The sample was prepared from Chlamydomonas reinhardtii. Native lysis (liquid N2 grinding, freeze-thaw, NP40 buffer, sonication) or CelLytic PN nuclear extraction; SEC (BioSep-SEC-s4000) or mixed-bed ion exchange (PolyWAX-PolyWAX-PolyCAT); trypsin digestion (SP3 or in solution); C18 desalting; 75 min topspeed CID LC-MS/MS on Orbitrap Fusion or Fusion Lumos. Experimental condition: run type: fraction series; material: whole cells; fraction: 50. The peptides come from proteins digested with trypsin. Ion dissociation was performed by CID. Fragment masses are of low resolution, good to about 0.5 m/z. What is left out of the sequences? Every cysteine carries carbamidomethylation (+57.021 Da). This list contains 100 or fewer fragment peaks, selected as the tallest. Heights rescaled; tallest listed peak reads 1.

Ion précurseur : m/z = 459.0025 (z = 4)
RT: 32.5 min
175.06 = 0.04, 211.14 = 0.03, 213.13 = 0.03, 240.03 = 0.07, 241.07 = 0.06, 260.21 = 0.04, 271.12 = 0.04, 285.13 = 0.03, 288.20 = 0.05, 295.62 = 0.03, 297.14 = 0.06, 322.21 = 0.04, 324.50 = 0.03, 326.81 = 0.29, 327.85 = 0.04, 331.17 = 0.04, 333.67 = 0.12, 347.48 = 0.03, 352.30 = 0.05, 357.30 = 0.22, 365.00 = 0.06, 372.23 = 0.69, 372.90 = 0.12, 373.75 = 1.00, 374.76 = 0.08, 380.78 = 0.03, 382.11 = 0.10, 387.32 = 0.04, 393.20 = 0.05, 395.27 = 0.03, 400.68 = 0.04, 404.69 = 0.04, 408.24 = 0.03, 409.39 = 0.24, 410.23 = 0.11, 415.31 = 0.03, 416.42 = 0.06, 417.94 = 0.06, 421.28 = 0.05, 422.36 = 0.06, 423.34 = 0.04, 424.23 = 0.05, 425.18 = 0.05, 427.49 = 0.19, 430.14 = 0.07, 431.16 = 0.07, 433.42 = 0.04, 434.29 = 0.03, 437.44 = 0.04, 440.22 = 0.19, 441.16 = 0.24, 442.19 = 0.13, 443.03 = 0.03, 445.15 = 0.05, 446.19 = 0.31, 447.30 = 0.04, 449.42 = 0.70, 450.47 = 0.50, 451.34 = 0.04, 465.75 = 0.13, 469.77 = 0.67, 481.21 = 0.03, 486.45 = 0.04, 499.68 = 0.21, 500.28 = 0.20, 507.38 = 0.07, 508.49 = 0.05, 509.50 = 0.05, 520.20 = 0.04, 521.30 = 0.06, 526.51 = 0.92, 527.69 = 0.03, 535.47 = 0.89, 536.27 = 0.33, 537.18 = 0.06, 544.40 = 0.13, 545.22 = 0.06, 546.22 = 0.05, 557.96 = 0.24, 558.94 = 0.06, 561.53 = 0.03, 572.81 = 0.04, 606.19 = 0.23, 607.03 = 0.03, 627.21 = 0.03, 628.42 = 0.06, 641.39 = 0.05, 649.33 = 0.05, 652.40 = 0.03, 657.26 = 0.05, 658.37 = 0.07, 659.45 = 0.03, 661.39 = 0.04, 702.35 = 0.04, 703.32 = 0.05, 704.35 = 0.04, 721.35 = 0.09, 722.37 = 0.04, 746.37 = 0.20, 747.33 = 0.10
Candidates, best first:
  QQGLAGRPAHAPIDVFR (almost certain)
Modified residues: none; Elemental formula: C81H129N27O22; Mass error: +0.2 ppm; Intensity explained: 36%; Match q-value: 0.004; Source protein: Uncharacterized protein (CHLRE_03g191150v5, A8IRX8); Taxon: Chlamydomonas reinhardtii; Neutral mass: 1831.981 Da
Ion assignments: {"y1": 175.06, "y2": 322.21, "y3": 421.28, "y6": 746.37, "y6^2": 373.75, "y12^3": 446.19, "y13^3": 469.77, "y15^3": 526.51, "b11^2": 544.40, "b11-H2O^2": 535.47, "y7^2 or b4-H2O": 409.39, "y6 iso1": 747.33}